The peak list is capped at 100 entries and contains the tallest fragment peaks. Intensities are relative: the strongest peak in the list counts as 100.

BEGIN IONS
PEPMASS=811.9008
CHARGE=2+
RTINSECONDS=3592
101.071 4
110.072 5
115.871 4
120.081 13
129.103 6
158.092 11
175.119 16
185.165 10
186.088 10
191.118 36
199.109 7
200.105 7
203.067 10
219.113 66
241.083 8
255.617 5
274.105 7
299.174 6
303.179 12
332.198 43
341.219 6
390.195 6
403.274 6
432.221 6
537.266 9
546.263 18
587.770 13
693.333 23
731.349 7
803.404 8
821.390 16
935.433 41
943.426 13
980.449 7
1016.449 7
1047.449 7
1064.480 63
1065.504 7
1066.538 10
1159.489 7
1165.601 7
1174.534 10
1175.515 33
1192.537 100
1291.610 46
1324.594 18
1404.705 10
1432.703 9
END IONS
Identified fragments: {"175.119": "y1 +R", "303.179": "y2 +Q", "432.221": "y3 +E", "546.263": "y4 +N", "693.333": "y5 +F", "821.390": "y6 +Q", "935.433": "y7 +N", "1064.480": "y8 +E", "1192.537": "y9 +Q", "1291.610": "y10 +V", "219.113": "b2 +AF", "332.198": "b3 +L", "158.092": "y1-NH3", "1047.449": "y8-NH3", "1175.515": "y9-NH3", "587.770": "y9-H2O²⁺", "191.118": "a2", "341.219": "int LVQ", "101.071": "Q immonium", "120.081": "F immonium"}
Best match: AFLVQENQFNEQR [near certain, 99%]
Monoisotopic mass: 1621.7849 Da; Explained intensity: 72%; Bond coverage: 11 of 12; Organism: Toxoplasma gondii; Precursor neutral mass: 1621.787 Da; Stretches of unproven order: A1-F2

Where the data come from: The sample comes from Toxoplasma gondii ME49. Experimental condition: strain: ME49; extract: in-gel tryptic digest. The digesting enzyme was trypsin. The experiment used Orbitrap Eclipse as its mass spectrometer.